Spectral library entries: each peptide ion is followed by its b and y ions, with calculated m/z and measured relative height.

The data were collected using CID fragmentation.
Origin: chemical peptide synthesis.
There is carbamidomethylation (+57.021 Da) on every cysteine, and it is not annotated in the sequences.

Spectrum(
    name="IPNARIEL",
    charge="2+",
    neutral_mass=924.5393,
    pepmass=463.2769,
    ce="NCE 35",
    mzs=[211.14,358.21,374.23,397.73,406.73,530.33,601.37,665.41,715.41,794.45,812.46],
    intensities=[3,1,4,15,100,1,3,2,13,6,10],
    ion=["b2","y6++","y3","b7++","y7++","y4","y5","b6","y6","b7","y7"]
)

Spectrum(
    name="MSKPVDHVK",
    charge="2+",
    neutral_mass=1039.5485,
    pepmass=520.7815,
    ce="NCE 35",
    mzs=[219.08,246.18,347.17,347.70,383.24,398.19,411.75,447.73,455.26,498.27,543.30,597.34,658.32,694.39,795.38,822.48,894.45,909.52],
    intensities=[4,8,13,2,17,4,26,4,9,11,4,2,19,100,6,4,19,4],
    ion=["b2","y2","b3","y6++","y3","b7++","y7++","b8++","y8++","y4","b5","y5","b6","y6","b7","y7","b8","y8"]
)

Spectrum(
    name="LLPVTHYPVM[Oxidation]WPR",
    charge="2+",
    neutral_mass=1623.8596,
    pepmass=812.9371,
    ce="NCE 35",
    mzs=[331.21,458.25,510.80,524.34,551.27,584.32,601.79,605.29,661.40,677.35,699.85,704.35,725.88,756.40,801.41,824.47,921.52,964.47,1020.59,1101.53,1167.62,1202.58,1301.65,1353.70,1398.70],
    intensities=[2,2,1,1,5,1,6,1,6,2,100,2,2,5,23,6,2,17,2,13,3,7,1,1,3],
    ion=["b6++","y3","b9++","b5","y8++","b10++","y9++","y4","b6","b11++","y11++","y5","b12++","y12++","y6","b7","b8","y7","b9","y8","b10","y9","y10","b11","y11"]
)

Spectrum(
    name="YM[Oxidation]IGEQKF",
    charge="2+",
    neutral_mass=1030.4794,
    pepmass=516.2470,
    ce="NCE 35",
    mzs=[166.09,294.18,311.11,361.20,422.24,424.19,433.71,434.72,481.21,551.28,608.30,610.25,721.39,738.31,866.41,868.42],
    intensities=[7,13,54,1,11,28,13,4,3,3,46,14,100,20,13,4],
    ion=["y1","y2","b2","y6++","y3","b3","b7++","y7++","b4","y4","y5","b5","y6","b6","b7","y7"]
)

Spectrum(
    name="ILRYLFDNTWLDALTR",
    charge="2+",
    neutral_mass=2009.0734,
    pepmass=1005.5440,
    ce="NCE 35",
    mzs=[383.28,460.29,546.34,575.31,659.42,688.40,806.49,811.42,874.48,892.46,921.52,949.00,975.53,1035.56,1089.57,1136.61,1204.60,1322.69,1351.66,1435.77,1464.75,1550.80,1621.84,1627.81,1734.92,1835.97],
    intensities=[4,50,1,3,3,3,6,1,8,6,100,3,8,4,94,3,9,4,9,5,6,68,4,10,3,4],
    ion=["b3","y4","b4","y5","b5","y6","b6","b13++","y7","y14++","b7","y15++","y8","b8","y9","b9","y10","b10","y11","b11","y12","b12","b13","y13","b14","b15"]
)

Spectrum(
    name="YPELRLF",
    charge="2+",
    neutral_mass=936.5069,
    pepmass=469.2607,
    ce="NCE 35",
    mzs=[166.09,261.12,330.18,386.72,387.73,390.17,435.27,548.36,659.35,677.40,772.44,774.45],
    intensities=[4,8,2,7,100,4,4,8,3,29,4,12],
    ion=["y1","b2","b5++","b6++","y6++","b3","y3","y4","b5","y5","b6","y6"]
)

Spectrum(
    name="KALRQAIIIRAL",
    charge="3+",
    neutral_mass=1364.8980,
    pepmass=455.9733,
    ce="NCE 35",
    mzs=[293.21,313.22,334.71,349.75,359.24,385.27,391.26,447.80,469.32,472.32,504.34,527.35,582.39,583.89,585.41,597.38,617.91,619.41,668.42,698.49,769.53,781.50],
    intensities=[5,2,5,1,5,2,17,14,3,26,3,6,8,60,54,1,6,100,2,9,2,2],
    ion=["y5++","b3","b6++","y6++","y3","y7++","b7++","b8++","b4","y4","b9++","y9++","b10++","y10++","y5","b5","b11++","y11++","b6","y6","y7","b7"]
)

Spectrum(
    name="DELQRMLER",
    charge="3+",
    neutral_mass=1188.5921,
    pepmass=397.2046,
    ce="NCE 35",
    mzs=[245.08,304.16,321.66,352.70,358.16,387.18,417.25,443.73,473.27,537.79,548.29,642.32],
    intensities=[25,9,4,15,5,2,46,3,100,1,3,2],
    ion=["b2","y2","b5++","y5++","b3","b6++","y3","b7++","y7++","y8++","y4","b5"]
)

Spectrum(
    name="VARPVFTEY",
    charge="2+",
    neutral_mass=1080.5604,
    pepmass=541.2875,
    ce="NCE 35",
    mzs=[171.11,182.08,212.64,311.12,327.21,386.23,412.17,450.75,456.23,523.34,559.24,670.40,755.36,771.45,900.49,911.46],
    intensities=[1,34,2,11,27,10,19,95,2,38,11,49,24,50,100,4],
    ion=["b2","y1","b4++","y2","b3","b7++","y3","b8++","y7++","b5","y4","b6","y6","b7","b8","y7"]
)

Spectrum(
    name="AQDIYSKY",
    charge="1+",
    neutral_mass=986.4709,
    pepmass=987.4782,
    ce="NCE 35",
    mzs=[310.18,315.13,397.21,428.21,560.27,591.28,673.36,678.31,788.38,806.40,916.44],
    intensities=[10,15,33,21,69,100,55,53,97,54,27],
    ion=["y2","b3","y3","b4","y4","b5","y5","b6","y6","b7","y7"]
)

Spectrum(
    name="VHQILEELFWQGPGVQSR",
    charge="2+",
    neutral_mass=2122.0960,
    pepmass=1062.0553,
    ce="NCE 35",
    mzs=[365.19,390.21,478.28,489.28,546.30,591.36,643.35,700.37,702.36,720.40,817.92,828.43,849.45,867.45,931.48,962.53,975.00,1012.52,1014.51,1109.60,1161.58,1274.66,1295.68,1403.71,1423.74,1480.76,1532.75,1577.81,1634.83,1645.83,1733.90,1758.92,1861.96,1886.98,1948.99],
    intensities=[6,8,6,3,2,6,30,100,4,11,1,40,18,2,2,47,1,6,63,58,51,20,43,16,55,22,16,1,1,12,12,6,4,6,2],
    ion=["b3","y3","b4","y4","y5","b5","y6","y7","y12++","b6","b14++","y8","b7","b15++","b16++","b8","b17++","y17++","y9","b9","y10","y11","b10","y12","b11","b12","y13","b13","b14","y14","b15","y15","b16","y16","b17"]
)

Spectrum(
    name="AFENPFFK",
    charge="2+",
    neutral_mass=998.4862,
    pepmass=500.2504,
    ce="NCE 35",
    mzs=[147.11,219.11,294.18,348.16,391.20,462.20,464.73,538.30,652.35,706.32,781.39,853.39],
    intensities=[6,26,5,7,3,100,12,15,23,3,80,6],
    ion=["y1","b2","y2","b3","y6++","b4","y7++","y4","y5","b6","y6","b7"]
)